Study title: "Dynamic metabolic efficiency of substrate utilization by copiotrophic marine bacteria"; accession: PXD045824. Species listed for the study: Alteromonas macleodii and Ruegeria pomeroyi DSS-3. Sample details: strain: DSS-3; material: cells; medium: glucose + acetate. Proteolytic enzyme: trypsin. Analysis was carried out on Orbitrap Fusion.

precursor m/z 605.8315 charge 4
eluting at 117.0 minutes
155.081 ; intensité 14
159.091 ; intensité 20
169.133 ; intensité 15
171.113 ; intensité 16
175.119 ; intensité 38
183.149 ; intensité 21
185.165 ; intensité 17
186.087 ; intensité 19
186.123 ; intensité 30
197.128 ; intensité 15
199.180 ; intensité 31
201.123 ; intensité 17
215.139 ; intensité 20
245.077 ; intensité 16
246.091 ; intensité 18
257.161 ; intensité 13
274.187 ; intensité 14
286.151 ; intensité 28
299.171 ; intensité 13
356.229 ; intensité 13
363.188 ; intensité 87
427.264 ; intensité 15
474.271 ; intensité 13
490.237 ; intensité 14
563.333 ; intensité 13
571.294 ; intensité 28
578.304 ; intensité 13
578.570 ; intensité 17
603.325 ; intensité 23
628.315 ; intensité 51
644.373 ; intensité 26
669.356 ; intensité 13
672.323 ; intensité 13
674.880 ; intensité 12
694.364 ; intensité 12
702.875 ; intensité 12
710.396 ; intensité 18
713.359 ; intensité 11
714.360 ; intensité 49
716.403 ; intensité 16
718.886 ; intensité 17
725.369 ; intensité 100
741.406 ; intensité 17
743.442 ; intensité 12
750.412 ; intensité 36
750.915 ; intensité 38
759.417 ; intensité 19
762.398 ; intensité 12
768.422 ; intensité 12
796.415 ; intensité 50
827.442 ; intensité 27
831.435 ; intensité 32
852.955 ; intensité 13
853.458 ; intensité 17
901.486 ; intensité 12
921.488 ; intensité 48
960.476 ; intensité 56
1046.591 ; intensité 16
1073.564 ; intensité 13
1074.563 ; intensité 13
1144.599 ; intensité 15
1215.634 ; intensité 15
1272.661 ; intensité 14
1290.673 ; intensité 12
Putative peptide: RFGELLDELAAGKVPVPGPQNGR, probability 0.99
Modifications: none | Elemental formula: C107H174N32O32 | Calculated monoisotopic mass: 2419.2972 Da | Precursor mass error: -0.1 ppm | Explained intensity: 57% | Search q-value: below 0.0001 | Protein's organism: Ruegeria pomeroyi
Peak assignments: y_7 = 725.37, y_7++ = 363.19, b_8 = 960.48, y_6 = 628.32, y_9 = 921.49, y_1 = 175.12, b_14++ isotope = 750.92, b_14++ = 750.41, b_7 = 831.44, GK internal = 186.12, y_5++ = 286.15, y_5 = 571.29, b_5 = 603.33, y_17++ isotope = 853.46, b_14-H2O++ = 741.41, DE internal = 245.08, b_6 = 716.40, VP internal = 197.13, VP-CO internal = 169.13, b_11 = 1215.63, b_10 = 1144.60, b_12 = 1272.66, PG internal = 155.08, b_4 = 490.24, AGKV internal = 356.23, b_9 isotope = 1074.56, y_17++ = 852.96, AGK internal = 257.16, b_9 = 1073.56